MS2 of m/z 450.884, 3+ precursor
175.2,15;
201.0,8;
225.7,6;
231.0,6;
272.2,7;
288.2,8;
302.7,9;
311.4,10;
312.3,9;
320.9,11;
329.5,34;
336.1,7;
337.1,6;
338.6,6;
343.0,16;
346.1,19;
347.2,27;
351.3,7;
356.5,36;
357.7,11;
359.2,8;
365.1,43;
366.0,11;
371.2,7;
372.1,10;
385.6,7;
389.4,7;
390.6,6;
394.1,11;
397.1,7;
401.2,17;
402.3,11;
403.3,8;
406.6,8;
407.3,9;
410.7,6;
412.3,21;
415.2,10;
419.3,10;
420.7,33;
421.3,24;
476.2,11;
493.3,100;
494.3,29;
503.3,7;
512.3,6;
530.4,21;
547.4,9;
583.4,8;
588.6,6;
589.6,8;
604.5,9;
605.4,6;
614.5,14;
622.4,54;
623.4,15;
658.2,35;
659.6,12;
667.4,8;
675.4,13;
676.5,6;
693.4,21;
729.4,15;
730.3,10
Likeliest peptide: DREEQAEFK[Carbamyl]R
Estimated probability: 90%
Next best: none
Mods: carbamylation on K9
Calculated monoisotopic mass: 1349.6324 Da
Share of listed intensity explained: 52%
Bond coverage: 7 of 9
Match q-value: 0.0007
Neutral mass: 1349.630 Da
Fragment annotation: 175.2 [y1], 346.1 [y2], 493.3 [y3], 622.4 [y4], 693.4 [y5], 347.2 [y5++], 272.2 [b2], 401.2 [b3], 201.0 [b3++], 658.2 [b5], 329.5 [b5++], 729.4 [b6], 365.1 [b6++], 503.3 [b8++], 420.7 [b7-H2O++], 476.2 [y7++ or y3-NH3], 494.3 [y3 isotope], 623.4 [y4 isotope], 730.3 [b6 isotope]

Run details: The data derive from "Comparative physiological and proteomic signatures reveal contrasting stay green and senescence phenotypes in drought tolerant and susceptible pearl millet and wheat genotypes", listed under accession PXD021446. The study's record names Triticum aestivum and [Pennisetum] glaucum subsp. monodii. Experimental condition: extract: total protein, SDS-PAGE pre-fractionated, in-gel tryptic digest. Proteolysis was carried out with trypsin. The mass spectrometer used was LTQ Orbitrap Elite, with CID as the fragmentation method. Fragments were measured at unit resolution, so match them within 0.5 m/z.